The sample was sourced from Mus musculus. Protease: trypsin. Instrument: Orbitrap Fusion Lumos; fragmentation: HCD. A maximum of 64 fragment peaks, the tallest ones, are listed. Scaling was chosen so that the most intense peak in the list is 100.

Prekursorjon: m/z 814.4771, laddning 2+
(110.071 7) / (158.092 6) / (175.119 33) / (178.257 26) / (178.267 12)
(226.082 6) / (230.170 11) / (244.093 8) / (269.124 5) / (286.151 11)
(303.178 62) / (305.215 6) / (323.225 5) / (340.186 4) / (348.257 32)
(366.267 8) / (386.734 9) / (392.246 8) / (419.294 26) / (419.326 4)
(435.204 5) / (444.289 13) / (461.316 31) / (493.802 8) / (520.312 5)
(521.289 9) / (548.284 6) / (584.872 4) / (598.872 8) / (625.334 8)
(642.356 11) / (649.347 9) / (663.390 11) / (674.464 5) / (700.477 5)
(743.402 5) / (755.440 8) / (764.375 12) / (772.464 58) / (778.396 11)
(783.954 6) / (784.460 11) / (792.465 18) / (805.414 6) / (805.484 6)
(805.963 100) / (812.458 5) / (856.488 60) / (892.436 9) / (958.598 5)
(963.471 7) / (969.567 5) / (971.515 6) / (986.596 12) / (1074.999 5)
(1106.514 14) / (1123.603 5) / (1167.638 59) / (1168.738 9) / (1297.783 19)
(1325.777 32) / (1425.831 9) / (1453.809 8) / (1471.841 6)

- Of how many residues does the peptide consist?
  A total of 11 residues.

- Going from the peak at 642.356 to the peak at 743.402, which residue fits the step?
  The observed gap, 101.046, agrees with the residue mass of threonine (T), 101.048.

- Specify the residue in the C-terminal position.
  Arginine [R].

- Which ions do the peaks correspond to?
  175.119 -> y1, 303.178 -> y2, 642.356 -> y5, 743.402 -> y6, 856.488 -> y7, 971.515 -> y8, 1167.638 -> y10, 461.316 -> b1, 772.464 -> b4, 986.596 -> b6, 493.802 -> b6++, 598.872 -> b8++, 1325.777 -> b9, 663.390 -> b9++, 158.092 -> y1-NH3, 286.151 -> y2-NH3, 625.334 -> y5-NH3, 755.440 -> b4-NH3, 969.567 -> b6-NH3, 958.598 -> a6, 1297.783 -> a9, 805.963 -> precursor-NH3++, 340.186 -> internal PLE, 305.215 -> intact tag

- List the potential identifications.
    (+304.21)-RPVDITPLEQR - 0.99

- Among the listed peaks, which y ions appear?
  y1, y2, y5, y6, y7, y8 and y10.

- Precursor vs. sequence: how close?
  Since the calculated m/z is 814.4762, the error works out to +1.1 ppm.